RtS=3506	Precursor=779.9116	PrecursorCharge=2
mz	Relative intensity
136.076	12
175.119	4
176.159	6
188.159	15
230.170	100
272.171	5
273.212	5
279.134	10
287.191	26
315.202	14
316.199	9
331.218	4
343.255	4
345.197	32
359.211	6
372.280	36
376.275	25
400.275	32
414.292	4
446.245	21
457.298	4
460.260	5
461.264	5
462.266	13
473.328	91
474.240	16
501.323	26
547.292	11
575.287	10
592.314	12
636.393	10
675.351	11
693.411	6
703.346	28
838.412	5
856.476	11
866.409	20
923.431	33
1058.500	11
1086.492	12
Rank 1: [TMT6plex]-DETQYGYPK[TMT6plex]
Reliability: 0.99
Other possibilities: n/a
Mods: a TMT 6/10/11-plex tag on the N-terminus and a TMT 6/10/11-plex tag on K9; Calculated monoisotopic mass: 1557.8081 Da; Precursor mass error: +0.4 ppm; Cleavages seen: 8 of 8; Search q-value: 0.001; Precursor neutral mass: 1557.809 Da; Residues the ladder does not order: none
Peak identities:
* 136.076 = Imm-Y
* 230.170 = whole tag
* 345.197 = b1
* 376.275 = y1
* 446.245 = a2
* 473.328 = y2
* 474.240 = b2
* 547.292 = a3
* 575.287 = b3
* 636.393 = y3
* 675.351 = a4
* 693.411 = y4
* 703.346 = b4
* 838.412 = a5
* 856.476 = y5
* 866.409 = b5
* 923.431 = b6
* 1058.500 = a7
* 1086.492 = b7

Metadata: The peptides result from digestion with trypsin. Which instrument and fragmentation? Q Exactive and HCD.